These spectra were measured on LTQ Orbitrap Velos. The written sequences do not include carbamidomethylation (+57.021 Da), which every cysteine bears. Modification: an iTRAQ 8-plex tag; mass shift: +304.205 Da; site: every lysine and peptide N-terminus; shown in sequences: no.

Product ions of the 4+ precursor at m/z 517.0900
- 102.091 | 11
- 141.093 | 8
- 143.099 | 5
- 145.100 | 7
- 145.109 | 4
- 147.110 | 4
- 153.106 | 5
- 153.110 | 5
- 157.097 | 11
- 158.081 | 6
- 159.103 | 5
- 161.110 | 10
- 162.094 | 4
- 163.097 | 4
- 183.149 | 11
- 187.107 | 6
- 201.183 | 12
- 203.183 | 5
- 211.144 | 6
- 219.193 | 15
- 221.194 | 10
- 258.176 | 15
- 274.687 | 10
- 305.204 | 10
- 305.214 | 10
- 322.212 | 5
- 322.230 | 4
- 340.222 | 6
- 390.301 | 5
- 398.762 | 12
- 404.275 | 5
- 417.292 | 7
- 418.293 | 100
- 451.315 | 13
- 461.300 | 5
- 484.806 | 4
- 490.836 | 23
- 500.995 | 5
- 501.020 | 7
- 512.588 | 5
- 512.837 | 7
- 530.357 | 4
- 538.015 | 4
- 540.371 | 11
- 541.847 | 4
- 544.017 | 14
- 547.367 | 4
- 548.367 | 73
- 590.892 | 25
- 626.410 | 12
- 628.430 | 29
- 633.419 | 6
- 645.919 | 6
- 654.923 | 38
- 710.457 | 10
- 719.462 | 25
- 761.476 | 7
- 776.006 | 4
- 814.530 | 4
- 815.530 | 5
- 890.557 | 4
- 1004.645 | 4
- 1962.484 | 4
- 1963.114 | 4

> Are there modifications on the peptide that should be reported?
Yes. Modification entry: oxidation on P2.

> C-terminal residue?
Lysine, written K.

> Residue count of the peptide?
11 amino acid residues.

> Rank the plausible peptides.
IP[Oxidation]LLGATVKPK [99%]

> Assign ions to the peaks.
{"y2^2+": 274.687, "whole tag": 305.214, "P[Oxidation]LL internal": 340.222, "a1": 390.301, "b1": 418.293, "y1": 451.315, "y3^2+": 490.836, "precursor-H2O^4+": 512.588, "precursor-NH3^4+": 512.837, "y2-H2O": 530.357, "y4^2+": 540.371, "y2": 548.367, "y5^2+": 590.892, "y6^2+": 626.410, "TVK internal": 633.419, "y7-H2O^2+": 645.919, "y7^2+": 654.923, "b5": 814.530, "y10-H2O^2+": 815.530}

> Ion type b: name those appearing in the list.
b1 and b5.

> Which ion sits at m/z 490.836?
The signal at m/z 490.836 is annotated y3^2+: the last 3 residues (KPK), charge 2+.

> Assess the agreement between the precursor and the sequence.
Calculated m/z: 517.0932; error: -6.3 ppm.